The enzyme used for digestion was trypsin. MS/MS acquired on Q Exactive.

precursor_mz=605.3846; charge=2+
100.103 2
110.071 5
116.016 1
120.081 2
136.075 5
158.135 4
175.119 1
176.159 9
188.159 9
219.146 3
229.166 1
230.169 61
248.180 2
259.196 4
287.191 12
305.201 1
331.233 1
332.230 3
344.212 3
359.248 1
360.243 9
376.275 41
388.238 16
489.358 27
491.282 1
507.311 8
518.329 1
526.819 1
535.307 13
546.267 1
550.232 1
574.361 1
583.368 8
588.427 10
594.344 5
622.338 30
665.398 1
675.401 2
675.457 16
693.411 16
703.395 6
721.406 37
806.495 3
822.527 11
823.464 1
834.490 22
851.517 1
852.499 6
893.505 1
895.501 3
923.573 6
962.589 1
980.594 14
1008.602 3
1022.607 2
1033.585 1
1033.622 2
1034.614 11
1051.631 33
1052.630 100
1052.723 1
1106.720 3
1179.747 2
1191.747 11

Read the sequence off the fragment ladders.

The neutral mass calculated from the precursor m/z 605.3846 and charge 2+ is 1208.755 Da.

y ladder, read from the C-terminal end, beginning with water plus a proton (19.018):
y1 376.275: +357.257 = K(+229.16)
y2 489.358: +113.083 = L/I
y3 588.427: +99.069 = V
y4 675.457: +87.030 = S
y5 822.527: +147.070 = F
y6 923.573: +101.046 = T
End of the y ladder to MH+: 286.19 = G with the terminal +229.16

Beginning at a proton (1.007), read the b ions from the N-terminus:
b1 287.191: +286.184 = G with the terminal +229.16
b2 388.238: +101.047 = T
b3 535.307: +147.069 = F
b4 622.338: +87.031 = S
b5 721.406: +99.068 = V
b6 834.490: +113.084 = L/I
The whole peptide (MH+ - H2O) lies 357.26 above the last b ion, matching K(+229.16)

Calculated mass 1208.753 Da; matched peptide (tmt)-GTFSVIK(tmt). These steps cannot tell L from I.

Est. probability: 0.99
Peak assignments: y1 376.275, y2 489.358, y3 588.427, y4 675.457, y5 822.527, y6 923.573, b1 287.191, b2 388.238, b3 535.307, b4 622.338, b5 721.406, b6 834.490, y1-17 359.248, b5-18 703.395, a1 259.196, a2 360.243, a3 507.311, a4 594.344, a5 693.411, a6 806.495, imm. F 120.081, intact tag 230.169